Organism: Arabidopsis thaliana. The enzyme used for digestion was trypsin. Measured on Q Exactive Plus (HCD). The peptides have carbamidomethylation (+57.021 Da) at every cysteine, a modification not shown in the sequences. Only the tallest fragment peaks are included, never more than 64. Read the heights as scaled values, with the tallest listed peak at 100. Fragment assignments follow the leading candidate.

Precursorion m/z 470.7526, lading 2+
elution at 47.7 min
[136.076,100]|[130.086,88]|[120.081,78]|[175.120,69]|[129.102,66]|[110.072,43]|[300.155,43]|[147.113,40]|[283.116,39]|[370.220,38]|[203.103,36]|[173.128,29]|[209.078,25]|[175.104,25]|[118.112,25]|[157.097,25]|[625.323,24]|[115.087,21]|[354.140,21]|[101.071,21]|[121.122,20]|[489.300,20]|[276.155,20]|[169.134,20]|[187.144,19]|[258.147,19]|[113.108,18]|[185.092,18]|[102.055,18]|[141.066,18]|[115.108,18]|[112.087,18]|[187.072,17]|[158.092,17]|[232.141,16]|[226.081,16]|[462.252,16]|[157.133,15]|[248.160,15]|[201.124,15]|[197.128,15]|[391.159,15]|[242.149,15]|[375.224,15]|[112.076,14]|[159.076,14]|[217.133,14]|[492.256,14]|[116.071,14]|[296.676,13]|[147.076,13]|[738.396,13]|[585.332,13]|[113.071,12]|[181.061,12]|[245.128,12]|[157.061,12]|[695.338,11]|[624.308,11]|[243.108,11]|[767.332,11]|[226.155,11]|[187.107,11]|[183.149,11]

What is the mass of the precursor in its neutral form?
939.491 Da, the result of (m/z minus 1.00728) times 2.

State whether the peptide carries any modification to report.
No, nothing to report.

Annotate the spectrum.
y1: 147.113
y2: 276.155
y3: 375.224
y4: 462.252
y5: 625.323
y6: 738.396
b2: 203.103
y1-H2O: 129.102
y1-NH3: 130.086
y2-H2O: 258.147
b2-H2O: 185.092
a2: 175.104
imm(E): 102.055
imm(Y): 136.076

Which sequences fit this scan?
TTIYSVEK [0.99]

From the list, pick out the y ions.
y1, y2, y3, y4, y5 and y6.

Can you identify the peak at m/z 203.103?
Ion b2 is the peak at m/z 203.103: the first 2 residues (TT), charge 1+.

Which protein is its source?
Heat shock 70 kDa protein 9, mitochondrial (HSP70-9, Q8GUM2), residues 585 to 592; the same sequence is also encoded elsewhere (other genes: 1).

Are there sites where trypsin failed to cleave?
Zero.